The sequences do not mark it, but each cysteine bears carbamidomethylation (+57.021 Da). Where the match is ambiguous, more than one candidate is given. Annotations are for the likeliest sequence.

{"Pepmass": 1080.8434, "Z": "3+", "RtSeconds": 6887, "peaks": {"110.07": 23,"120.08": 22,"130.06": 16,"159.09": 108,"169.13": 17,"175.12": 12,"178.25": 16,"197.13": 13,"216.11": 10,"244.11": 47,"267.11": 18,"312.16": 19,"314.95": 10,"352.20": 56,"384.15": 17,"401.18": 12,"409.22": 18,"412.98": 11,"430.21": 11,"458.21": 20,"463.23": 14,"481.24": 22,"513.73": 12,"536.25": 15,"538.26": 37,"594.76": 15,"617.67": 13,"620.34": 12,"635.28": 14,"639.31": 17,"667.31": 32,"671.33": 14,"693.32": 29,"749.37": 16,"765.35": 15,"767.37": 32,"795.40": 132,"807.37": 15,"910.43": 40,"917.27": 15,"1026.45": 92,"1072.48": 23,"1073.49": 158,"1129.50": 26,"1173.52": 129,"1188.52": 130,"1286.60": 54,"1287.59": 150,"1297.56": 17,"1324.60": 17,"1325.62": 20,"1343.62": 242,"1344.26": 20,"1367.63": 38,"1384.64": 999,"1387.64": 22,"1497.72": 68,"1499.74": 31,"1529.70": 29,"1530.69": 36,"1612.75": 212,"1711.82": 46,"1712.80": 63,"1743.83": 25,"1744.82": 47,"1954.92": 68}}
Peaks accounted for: 110.07 -> Imm-H | 120.08 -> Imm-F | 159.09 -> Imm-W | 175.12 -> y1 | 197.13 -> b2-H2O | 216.11 -> int GW-CO | 244.11 -> int GW | 267.11 -> int HE | 312.16 -> int PVD | 352.20 -> b3 | 401.18 -> int WVD | 409.22 -> y3 | 458.21 -> int GWVD | 463.23 -> b4-H2O | 481.24 -> b4 | 513.73 -> b11²⁺ | 538.26 -> b5 | 594.76 -> y9²⁺ | 639.31 -> b6 | 667.31 -> y5 | 749.37 -> y12²⁺ | 765.35 -> b15²⁺ | 767.37 -> b8 | 795.40 -> y6 | 910.43 -> y7 | 1026.45 -> b11 | 1073.49 -> y8 | 1173.52 -> b12 | 1188.52 -> y9 | 1286.60 -> b13 | 1287.59 -> y10 | 1325.62 -> b14-H2O | 1343.62 -> b14 | 1384.64 -> y11 | 1497.72 -> y12 | 1529.70 -> b15 | 1530.69 -> b15 iso1 | 1612.75 -> y13 | 1711.82 -> y14 | 1954.92 -> y16
Possible peptides:
1. TIHEGTGAGSDFLGWVDLPVDYDKEEFSR, firm
Modifications: none
Molecular formula: C145H210N36O49
Calculated monoisotopic mass: 3239.5047 Da
Precursor error: +1.1 ppm
Explained intensity: 85%
Taxon: Staphylococcus aureus
Precursor neutral mass: 3239.508 Da
Residues the ladder does not order: T1-H3, G7-A8, G9-D11, F27-S28

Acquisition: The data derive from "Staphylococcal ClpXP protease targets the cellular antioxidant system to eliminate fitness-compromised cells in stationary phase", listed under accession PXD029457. The origin of the sample is Staphylococcus aureus. Protease: trypsin. The peptides were measured on Orbitrap Fusion Lumos.